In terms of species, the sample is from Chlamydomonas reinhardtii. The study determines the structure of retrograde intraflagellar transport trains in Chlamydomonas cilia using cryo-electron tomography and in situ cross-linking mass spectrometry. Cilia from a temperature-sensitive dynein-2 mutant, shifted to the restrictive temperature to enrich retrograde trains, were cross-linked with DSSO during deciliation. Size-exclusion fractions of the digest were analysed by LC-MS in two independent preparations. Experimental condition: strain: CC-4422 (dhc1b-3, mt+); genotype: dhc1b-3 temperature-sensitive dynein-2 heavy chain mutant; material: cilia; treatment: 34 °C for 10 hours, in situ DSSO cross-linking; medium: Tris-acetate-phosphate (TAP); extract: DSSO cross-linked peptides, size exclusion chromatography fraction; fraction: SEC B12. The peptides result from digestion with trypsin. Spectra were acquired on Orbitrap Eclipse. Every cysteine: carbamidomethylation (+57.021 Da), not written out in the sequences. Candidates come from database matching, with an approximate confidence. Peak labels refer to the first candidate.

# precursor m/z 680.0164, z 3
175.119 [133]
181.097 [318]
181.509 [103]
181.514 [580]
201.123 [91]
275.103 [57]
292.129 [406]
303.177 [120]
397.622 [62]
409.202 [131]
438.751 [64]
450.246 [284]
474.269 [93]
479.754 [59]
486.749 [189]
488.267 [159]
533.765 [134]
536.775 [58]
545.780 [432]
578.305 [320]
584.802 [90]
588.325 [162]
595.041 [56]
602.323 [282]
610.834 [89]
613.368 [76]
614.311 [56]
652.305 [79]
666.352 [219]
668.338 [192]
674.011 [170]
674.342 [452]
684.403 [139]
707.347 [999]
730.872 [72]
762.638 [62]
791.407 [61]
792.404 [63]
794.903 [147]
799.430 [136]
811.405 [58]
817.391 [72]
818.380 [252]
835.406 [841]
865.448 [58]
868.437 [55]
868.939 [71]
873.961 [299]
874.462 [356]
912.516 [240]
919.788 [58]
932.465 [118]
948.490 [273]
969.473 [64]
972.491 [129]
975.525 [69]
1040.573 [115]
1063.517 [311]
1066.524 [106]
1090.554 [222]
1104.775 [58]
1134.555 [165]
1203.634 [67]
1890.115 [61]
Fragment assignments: 175.119 y1, 303.177 y2, 450.246 y3, 578.305 y4, 707.347 y5, 835.406 y6, 948.490 y7, 1063.517 y8, 1134.555 y9, 873.961 y15++, 292.129 b2, 791.407 b7, 975.525 b9, 488.267 b9++, 1090.554 b10, 545.780 b10++, 1203.634 b11, 602.323 b11++, 666.352 b12++, 730.872 b13++, 794.903 b14++, 868.437 b15++, 932.465 b16++, 817.391 y6-H2O, 818.380 y6-NH3, 409.202 y6-H2O++, 865.448 y15-NH3++, 275.103 b2-NH3, 479.754 b9-NH3++, 536.775 b10-H2O++, 674.011 prec-H2O+++, 674.342 prec-NH3+++, 868.939 b15++ M+1, 874.462 y15++ M+1
First choice: YQGKKGELADLQEQFQR
Probability correct: 0.99
Modifications: none
Molecular formula: C89H140N26O29
Monoisotopic mass: 2037.0280 Da
Backbone bonds with an ion: 11 of 16
Organism: Chlamydomonas reinhardtii
Measured neutral mass: 2037.027 Da
Order taken from the database: Y1-Q2, G3-E7
Likely interfering peptide: WRKLEGSDPGTYEMIQK, charge 3, m/z 680.01; its peaks: 811.405 y6, 969.473 y8, 972.491 b8, 1066.524 y9